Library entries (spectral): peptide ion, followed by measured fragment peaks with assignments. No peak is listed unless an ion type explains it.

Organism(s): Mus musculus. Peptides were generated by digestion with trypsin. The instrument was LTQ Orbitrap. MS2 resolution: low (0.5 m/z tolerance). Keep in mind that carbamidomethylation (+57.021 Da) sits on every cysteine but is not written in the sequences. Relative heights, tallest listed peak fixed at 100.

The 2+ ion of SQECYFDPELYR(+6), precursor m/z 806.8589
(554.85,2) y8^2;(586.29,3) y4;(650.03,4) b5-H2O;(668.06,8) b5;(669.07,4) b5 iso1;(683.28,100) y5;(684.27,20) y5 iso1;(699.38,4) y10^2;(763.33,8) y11^2;(780.32,8) y6-H2O;
(798.27,22) y6;(930.17,29) b7;(931.23,9) b7 iso1;(945.37,38) y7;(946.39,11) y7 iso1;(1108.37,17) y8;(1109.32,10) y8 iso1;(1268.45,16) y9;(1269.40,15) b10;(1270.24,5) b10 iso1;
(1397.37,17) y10;(1398.47,11) y10 iso1;(1432.31,5) b11
P(correct): 0.99

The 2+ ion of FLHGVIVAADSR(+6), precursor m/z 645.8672
(233.22,4) a2;(261.14,4) b2;(268.14,15) y2;(398.11,7) b3;(454.39,5) y4;(507.05,10) y10-H2O^2;(515.90,100) y10^2;(525.39,8) y5;(554.29,16) b5;(555.10,6) b5 iso1;
(637.06,42) precursor-H2O^2;(737.45,31) y7;(766.54,9) b7;(836.64,7) y8;(893.57,23) y9;(908.43,5) b9;(1023.59,14) b10;(1030.57,19) y10
P(correct): 0.99

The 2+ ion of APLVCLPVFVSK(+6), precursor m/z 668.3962
(353.26,12) a4;(381.23,22) b4;(540.92,25) b5;(632.70,53) y11^2;(654.29,31) b6;(682.29,39) y6;(795.39,31) y7;(955.49,100) y8;(1054.34,41) y9;(1167.46,27) y10
P(correct): 0.99

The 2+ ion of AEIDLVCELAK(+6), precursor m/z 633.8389
(201.16,7) b2;(224.29,4) y2;(429.14,5) b4;(466.44,8) y4;(533.85,19) y9^2;(542.29,17) b5;(624.86,100) precursor-H2O^2;(626.44,32) y5;(641.45,7) b6;(725.59,33) y6;
(801.37,8) b7;(838.62,11) y7;(953.69,28) y8;(1043.48,10) b9;(1066.68,25) y9
P(correct): 0.99

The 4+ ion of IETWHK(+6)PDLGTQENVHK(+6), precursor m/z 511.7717
(215.22,6) a2;(243.12,8) b2;(290.08,12) y2;(415.45,9) y11^3;(567.81,12) y14^3;(601.58,100) y15^3;(622.47,17) y11^2;(631.66,11) b16^3;(644.64,36) y16^3;(707.00,3) b12^2;
(757.94,6) y13^2
P(correct): 0.99